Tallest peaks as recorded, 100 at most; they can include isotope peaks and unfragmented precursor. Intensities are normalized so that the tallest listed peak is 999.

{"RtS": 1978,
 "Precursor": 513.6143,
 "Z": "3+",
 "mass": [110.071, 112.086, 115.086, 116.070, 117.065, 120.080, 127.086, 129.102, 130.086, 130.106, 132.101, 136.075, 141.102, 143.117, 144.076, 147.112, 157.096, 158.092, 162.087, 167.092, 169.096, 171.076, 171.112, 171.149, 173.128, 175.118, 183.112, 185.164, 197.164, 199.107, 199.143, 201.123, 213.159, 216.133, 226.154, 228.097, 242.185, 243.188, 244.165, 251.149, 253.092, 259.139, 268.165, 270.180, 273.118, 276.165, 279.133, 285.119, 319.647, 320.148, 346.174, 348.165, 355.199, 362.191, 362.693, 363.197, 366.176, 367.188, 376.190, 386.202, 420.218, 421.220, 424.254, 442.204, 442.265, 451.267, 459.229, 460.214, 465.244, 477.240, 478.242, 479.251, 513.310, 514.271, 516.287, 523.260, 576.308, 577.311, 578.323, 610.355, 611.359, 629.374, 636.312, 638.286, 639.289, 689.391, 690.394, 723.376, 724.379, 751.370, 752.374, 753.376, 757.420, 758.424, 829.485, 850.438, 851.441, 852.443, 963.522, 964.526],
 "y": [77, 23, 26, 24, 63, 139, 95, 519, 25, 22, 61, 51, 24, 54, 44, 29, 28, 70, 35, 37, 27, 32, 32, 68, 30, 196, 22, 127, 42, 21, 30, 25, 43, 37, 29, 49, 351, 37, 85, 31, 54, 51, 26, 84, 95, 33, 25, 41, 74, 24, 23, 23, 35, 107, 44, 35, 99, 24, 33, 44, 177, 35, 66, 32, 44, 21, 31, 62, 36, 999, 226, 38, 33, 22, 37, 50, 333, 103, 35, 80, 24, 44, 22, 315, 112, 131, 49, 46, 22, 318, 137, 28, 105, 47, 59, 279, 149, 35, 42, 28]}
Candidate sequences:
1) [+57.0215]-SQIHDIVLVGGSTR, probability 0.75
2) something else, probability 0.25
Measured neutral mass: 1537.821 Da
Peak identities: H immonium = 110.071, R-NH3 immonium = 112.086, a1 = 117.065, int. VG-CO = 129.102, int. VG-CO 13C = 130.106, int. VG = 157.096, y1-NH3 = 158.092, y1 = 175.118, int. IV-CO = 185.164, int. IV = 213.159, int. IH = 251.149, int. HD = 253.092, y2-NH3 = 259.139, int. LVG = 270.180, b2 = 273.118, y2 = 276.165, b5²⁺ = 319.647, b5²⁺ 13C = 320.148, y3-NH3 = 346.174, int. IHD = 366.176, b6²⁺ = 376.190, b3 = 386.202, y4 = 420.218, y4 13C = 421.220, y9-H2O²⁺ = 442.265, y5-H2O = 459.229, y5-NH3 = 460.214, int. HDIV = 465.244, y5 = 477.240, y5 13C = 478.242, b4 = 523.260, y6 = 576.308, y6 13C = 577.311, b5 = 638.286, b5 13C = 639.289, y7 = 689.391, y7 13C = 690.394, a6 = 723.376, a6 13C = 724.379, b6 = 751.370, b6 13C = 752.374, b6 13C2 = 753.376, b7 = 850.438, b7 13C = 851.441, b7 13C2 = 852.443, b8 = 963.522, b8 13C = 964.526

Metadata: The digesting enzyme was trypsin. MS2 fragmentation method: HCD.